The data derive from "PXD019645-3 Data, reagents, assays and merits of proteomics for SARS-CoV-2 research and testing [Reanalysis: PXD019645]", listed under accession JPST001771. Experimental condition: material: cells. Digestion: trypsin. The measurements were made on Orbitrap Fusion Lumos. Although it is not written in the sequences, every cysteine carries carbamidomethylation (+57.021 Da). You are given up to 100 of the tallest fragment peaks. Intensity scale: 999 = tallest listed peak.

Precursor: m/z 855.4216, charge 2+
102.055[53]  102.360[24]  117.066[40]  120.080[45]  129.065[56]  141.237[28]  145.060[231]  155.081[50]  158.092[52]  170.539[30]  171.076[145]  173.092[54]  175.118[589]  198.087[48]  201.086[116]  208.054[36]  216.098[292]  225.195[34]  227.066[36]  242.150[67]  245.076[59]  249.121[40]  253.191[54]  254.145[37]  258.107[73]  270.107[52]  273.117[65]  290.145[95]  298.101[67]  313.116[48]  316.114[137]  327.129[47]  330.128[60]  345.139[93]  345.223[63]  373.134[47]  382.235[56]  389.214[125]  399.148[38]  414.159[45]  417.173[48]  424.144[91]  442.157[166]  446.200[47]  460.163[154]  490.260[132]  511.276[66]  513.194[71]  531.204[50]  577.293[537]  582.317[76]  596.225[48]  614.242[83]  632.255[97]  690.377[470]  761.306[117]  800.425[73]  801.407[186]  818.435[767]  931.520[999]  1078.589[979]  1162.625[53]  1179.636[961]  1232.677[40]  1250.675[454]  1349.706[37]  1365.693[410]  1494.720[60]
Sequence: SGAEDATFLQISTVDR (confident, 99%)
Mods: none
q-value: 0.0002
Peak identities:
175.118,y(1)
290.145,y(2)
389.214,y(3)
490.260,y(4)
577.293,y(5)
690.377,y(6)
818.435,y(7)
931.520,y(8)
1078.589,y(9)
1179.636,y(10)
1250.675,y(11)
1365.693,y(12)
145.060,b(2)
216.098,b(3)
345.139,b(4)
460.163,b(5)
531.204,b(6)
632.255,b(7)
158.092,y(1)-NH3
273.117,y(2)-NH3
800.425,y(7)-H2O
801.407,y(7)-NH3
198.087,b(3)-H2O
327.129,b(4)-H2O
442.157,b(5)-H2O
513.194,b(6)-H2O
614.242,b(7)-H2O
761.306,b(8)-H2O
117.066,a(2)
129.065,int(GA)
155.081,int(AT-H2O)
173.092,int(AT)
201.086,int(AE)
227.066,int(ED-H2O)
242.150,int(LQ)
245.076,int(ED)
249.121,int(TF)
258.107,int(GAE)
298.101,int(AED-H2O)
316.114,int(AED)
373.134,int(GAED)
102.055,Imm-E
120.080,Imm-F